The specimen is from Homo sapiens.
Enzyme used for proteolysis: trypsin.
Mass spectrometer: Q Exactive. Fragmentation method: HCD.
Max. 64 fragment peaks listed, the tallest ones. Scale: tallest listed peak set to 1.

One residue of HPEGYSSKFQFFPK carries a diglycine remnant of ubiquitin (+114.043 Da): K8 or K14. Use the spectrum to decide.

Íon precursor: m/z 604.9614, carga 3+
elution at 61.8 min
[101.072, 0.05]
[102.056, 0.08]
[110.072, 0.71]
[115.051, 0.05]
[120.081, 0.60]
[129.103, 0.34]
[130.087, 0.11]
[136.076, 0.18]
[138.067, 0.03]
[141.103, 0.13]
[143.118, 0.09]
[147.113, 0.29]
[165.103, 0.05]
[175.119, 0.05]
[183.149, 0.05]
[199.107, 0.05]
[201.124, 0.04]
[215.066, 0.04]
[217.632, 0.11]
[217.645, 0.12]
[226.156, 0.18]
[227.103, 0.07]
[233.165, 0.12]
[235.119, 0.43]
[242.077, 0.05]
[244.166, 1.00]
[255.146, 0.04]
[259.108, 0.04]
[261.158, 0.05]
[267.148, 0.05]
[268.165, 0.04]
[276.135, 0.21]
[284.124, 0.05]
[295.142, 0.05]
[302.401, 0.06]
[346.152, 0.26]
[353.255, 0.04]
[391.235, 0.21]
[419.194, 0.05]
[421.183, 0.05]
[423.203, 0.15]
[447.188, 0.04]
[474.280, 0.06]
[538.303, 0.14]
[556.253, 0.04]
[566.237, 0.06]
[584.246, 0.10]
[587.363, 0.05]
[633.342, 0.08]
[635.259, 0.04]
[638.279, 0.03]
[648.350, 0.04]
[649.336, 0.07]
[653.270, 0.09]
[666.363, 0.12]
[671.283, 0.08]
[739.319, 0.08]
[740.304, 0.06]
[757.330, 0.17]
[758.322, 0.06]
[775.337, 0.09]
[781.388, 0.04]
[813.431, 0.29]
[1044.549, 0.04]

It sits on K8: HPEGYSSK[GG]FQFFPK. The evidence from y1 at 147.113, y2 at 244.166 and y6 at 813.431 fits K8 and not K14.

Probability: 0.99
Peak annotations:
- y1 +K, 147.11
- y2 +P, 244.17
- y3 +F, 391.24
- y4 +F, 538.30
- y5 +Q, 666.36
- y6 +F, 813.43
- b2 +HP, 235.12
- b4 +EG, 421.18
- b5 +Y, 584.25
- b6 +S, 671.28
- y1-H2O, 129.10
- y1-NH3, 130.09
- y2-H2O, 226.16
- y5-NH3, 649.34
- b3-H2O, 346.15
- b5-H2O, 566.24
- b6-H2O, 653.27
- b7-H2O, 740.30
- a5, 556.25
- internal PE-CO, 199.11
- internal PE, 227.10
- internal FQ, 276.14
- internal PEG, 284.12
- internal FQF, 423.20
- internal PEGY, 447.19
- immonium Q, 101.07
- immonium E, 102.06
- immonium H, 110.07
- immonium F, 120.08
- immonium Y, 136.08